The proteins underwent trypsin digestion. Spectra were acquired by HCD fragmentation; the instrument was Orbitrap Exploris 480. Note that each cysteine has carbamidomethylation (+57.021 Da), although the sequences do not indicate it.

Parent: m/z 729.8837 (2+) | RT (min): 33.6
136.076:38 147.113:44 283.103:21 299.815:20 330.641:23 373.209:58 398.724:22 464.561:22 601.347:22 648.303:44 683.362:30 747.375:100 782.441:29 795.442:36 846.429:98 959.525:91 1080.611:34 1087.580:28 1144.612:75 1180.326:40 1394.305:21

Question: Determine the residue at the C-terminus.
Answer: Lysine (K)

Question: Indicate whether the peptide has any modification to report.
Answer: Yes (oxidation on M9).

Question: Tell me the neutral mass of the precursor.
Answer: 1457.753 Da, which is the difference m/z − 1.00728 multiplied by 2.

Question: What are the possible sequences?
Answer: VSQGQLVVM(ox)QPEK
Estimated probability: 99%

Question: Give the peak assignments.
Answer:
y1: 147.113
y3: 373.209
y5: 648.303
y6: 747.375
y7-CH4SO: 782.441
y7: 846.429
y8: 959.525
y10-CH4SO: 1080.611
y9: 1087.580
y10: 1144.612

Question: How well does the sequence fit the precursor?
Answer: Error -1.3 ppm vs. calculated m/z 729.8847.